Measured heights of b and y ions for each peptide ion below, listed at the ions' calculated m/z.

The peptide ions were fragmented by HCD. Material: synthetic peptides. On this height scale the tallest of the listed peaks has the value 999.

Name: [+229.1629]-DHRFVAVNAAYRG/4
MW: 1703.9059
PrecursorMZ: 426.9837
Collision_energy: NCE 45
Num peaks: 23
213.457 10 b3^3
232.140 210 y2
241.632 30 b2^2
262.480 30 b4^3
319.182 40 b6^3
319.682 689 b3^2
345.197 849 b1
375.698 20 y7^2
393.216 490 b4^2
395.204 999 y3
442.751 799 b5^2
466.241 509 y4
478.269 679 b6^2
482.256 90 b2
527.803 90 b7^2
537.278 200 y5
584.825 110 b8^2
612.336 30 y11^2
638.357 20 b3
651.321 80 y6
785.426 20 b4
884.494 10 b5
955.531 30 b6

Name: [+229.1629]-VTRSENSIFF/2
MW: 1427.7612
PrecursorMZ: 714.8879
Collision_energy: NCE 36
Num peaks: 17
166.086 154 y1
313.155 329 y2
329.239 77 b1
401.735 143 b5^2
430.286 33 b2
458.756 187 b6^2
502.272 999 b7^2
558.814 604 b8^2
586.387 33 b3
632.348 428 b9^2
802.462 66 b5
916.505 88 b6
999.489 22 y8
1003.537 362 b7
1100.537 99 y9
1116.621 220 b8
1263.689 22 b9

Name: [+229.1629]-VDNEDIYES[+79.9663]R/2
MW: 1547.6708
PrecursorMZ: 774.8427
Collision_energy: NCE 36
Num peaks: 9
175.119 310 y1
329.239 190 b1
444.266 370 b2
558.308 100 b3
687.351 120 b4
802.378 999 b5
915.462 160 b6
1078.525 50 b7
1207.568 20 b8

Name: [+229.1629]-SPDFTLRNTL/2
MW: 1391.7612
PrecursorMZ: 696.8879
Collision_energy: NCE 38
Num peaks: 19
132.102 30 y1
233.150 100 y2
317.202 999 b1
347.193 30 y3
414.255 10 b2
503.294 80 y4
523.795 360 b7^2
529.282 909 b3
538.790 20 y9^2
580.817 130 b8^2
616.378 60 y5
631.341 130 b9^2
676.350 270 b4
717.425 80 y6
777.398 390 b5
864.494 689 y7
890.482 150 b6
979.521 70 y8
1076.573 529 y9

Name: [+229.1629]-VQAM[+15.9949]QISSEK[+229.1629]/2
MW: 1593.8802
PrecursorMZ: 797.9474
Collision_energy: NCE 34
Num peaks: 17
329.239 999 b1
376.276 719 y1
457.297 799 b2
505.318 240 y2
528.334 519 b3
592.350 360 y3
675.370 120 b4
679.382 879 y4
792.466 440 y5
803.428 160 b5
916.512 160 b6
920.525 240 y6
1003.544 400 b7
1067.560 80 y7
1138.598 120 y8
1219.619 80 b9
1266.656 160 y9

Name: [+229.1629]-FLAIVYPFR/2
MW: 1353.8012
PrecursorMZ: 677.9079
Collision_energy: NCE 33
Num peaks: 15
175.119 999 y1
322.187 20 y2
377.239 939 b1
419.240 320 y3
490.323 509 b2
561.360 539 b3
582.303 210 y4
674.444 549 b4
681.372 220 y5
773.512 619 b5
794.456 150 y6
865.493 280 y7
936.576 360 b6
978.577 270 y8
1180.697 60 b8